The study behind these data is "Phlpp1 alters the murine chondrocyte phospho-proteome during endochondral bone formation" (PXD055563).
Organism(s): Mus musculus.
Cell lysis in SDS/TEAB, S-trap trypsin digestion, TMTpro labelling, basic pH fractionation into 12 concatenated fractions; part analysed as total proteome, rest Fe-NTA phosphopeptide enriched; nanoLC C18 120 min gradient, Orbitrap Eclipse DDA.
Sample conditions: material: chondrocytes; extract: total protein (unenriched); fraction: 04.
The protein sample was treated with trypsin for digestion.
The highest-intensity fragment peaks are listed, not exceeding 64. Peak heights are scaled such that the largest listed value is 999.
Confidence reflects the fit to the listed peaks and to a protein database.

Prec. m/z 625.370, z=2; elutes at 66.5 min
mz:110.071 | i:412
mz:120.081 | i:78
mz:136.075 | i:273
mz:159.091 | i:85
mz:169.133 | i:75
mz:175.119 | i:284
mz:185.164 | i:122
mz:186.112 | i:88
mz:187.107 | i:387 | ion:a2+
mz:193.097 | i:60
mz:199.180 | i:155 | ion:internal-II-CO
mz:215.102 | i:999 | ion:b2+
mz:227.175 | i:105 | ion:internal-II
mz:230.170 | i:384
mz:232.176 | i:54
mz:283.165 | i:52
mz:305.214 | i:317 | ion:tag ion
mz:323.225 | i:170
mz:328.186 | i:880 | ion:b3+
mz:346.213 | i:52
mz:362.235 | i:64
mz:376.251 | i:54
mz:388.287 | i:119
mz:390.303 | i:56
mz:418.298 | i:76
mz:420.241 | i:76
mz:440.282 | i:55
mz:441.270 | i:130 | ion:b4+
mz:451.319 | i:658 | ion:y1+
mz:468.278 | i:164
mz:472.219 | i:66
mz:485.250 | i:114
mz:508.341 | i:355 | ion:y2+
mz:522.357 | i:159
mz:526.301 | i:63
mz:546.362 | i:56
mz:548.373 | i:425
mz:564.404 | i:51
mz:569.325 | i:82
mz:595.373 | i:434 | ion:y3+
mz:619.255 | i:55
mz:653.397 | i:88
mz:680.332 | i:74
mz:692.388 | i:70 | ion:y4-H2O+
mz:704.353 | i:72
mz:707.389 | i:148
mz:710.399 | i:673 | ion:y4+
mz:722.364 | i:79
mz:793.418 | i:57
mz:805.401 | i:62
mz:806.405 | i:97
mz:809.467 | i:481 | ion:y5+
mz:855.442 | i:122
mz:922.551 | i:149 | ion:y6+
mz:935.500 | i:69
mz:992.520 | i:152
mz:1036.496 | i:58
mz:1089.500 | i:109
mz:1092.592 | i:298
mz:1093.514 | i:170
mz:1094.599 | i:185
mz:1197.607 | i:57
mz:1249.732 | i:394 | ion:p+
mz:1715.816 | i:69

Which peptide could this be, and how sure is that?
DVIIVDSGK(+304.21)
Reliability: confident

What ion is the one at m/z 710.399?
At m/z 710.399 the ion is y4+, which denotes the last 4 residues (DSGK), charge 1+.

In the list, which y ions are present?
y1, y2, y3, y4, y5 and y6.

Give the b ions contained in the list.
b2, b3 and b4.

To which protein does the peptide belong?
Peptidyl-prolyl cis-trans isomerase B (Ppib, P24369), residues 196 to 204.